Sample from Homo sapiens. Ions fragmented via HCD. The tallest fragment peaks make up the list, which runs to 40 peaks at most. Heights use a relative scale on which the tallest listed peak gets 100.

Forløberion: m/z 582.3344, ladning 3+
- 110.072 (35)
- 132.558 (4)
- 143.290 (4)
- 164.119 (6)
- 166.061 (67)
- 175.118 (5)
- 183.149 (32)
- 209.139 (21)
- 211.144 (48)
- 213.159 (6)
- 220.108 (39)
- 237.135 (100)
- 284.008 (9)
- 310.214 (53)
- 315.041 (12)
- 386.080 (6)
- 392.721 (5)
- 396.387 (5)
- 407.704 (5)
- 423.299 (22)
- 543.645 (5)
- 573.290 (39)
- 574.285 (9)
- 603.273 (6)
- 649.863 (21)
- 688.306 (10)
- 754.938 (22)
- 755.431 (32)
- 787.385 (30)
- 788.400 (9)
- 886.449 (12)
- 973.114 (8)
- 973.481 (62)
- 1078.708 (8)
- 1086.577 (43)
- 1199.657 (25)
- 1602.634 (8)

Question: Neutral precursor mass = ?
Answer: Computed: 1743.981 Da. Method: (m/z − 1.00728) × 3.

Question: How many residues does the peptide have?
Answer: 15 residues in total.

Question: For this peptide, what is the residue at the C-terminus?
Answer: R, arginine.

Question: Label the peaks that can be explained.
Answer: y1 +R (175.118) | y4 +HFN (573.290) | y5 +D (688.306) | y6 +V (787.385) | y7 +V (886.449) | y8 +S (973.481) | y9 +L (1086.577) | y10 +L (1199.657) | y11++ +V (649.863) | y13++ +PL (754.938) | b2 +VH (237.135) | a2 (209.139) | int PL-CO (183.149) | int PL (211.144) | int LV (213.159) | int PLV (310.214) | int PLVL (423.299) | H immonium (110.072)

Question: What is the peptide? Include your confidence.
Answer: {"VHPLVLLSVVDHFNR": 0.99}

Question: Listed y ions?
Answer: y1, y4, y5, y6, y7, y8, y9, y10, y11 and y13.